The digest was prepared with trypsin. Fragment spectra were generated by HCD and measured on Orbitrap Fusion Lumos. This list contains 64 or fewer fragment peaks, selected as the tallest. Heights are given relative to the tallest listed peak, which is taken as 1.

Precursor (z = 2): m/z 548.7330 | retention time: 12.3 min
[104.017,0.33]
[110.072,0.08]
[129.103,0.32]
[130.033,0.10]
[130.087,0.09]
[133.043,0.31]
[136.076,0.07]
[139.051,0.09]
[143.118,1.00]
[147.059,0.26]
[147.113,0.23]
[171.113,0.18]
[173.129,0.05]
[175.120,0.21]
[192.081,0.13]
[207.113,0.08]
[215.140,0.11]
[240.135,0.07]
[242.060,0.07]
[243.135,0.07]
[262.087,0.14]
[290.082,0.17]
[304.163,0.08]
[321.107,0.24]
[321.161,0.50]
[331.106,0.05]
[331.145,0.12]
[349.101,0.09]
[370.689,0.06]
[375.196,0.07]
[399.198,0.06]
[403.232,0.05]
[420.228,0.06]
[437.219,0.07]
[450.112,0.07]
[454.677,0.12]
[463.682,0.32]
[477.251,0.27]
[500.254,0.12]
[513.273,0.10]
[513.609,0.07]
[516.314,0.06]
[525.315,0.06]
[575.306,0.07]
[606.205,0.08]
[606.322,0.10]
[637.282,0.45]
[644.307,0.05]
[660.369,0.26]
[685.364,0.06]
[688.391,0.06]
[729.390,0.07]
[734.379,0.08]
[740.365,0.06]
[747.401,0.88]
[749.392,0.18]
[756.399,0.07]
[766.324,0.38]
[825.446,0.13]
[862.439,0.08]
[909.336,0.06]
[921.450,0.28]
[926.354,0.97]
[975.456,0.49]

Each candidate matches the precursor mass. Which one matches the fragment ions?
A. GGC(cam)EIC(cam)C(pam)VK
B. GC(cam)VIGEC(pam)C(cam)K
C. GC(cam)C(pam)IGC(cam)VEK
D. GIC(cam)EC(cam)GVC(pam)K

Result: D, GIC(cam)EC(cam)GVC(pam)K. Count of matched b and y ions: 2 for A, 1 for B, 1 for C and 10 for D.

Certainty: 90%
Assignments: y1-H2O 129.103 | y1-NH3 130.087 | immonium C(cam) 133.043 | a2 143.118 | y1 147.113 | b2 171.113 | internal C(cam)E-CO 262.087 | internal C(cam)E 290.082 | y2 321.161 | b3 331.145 | y3 420.228 | internal C(cam)EC(cam) 450.112 | y7-H2O²⁺ 454.677 | y7²⁺ 463.682 | y4 477.251 | y5 637.282 | y6 766.324 | y7-NH3 909.336 | y7 926.354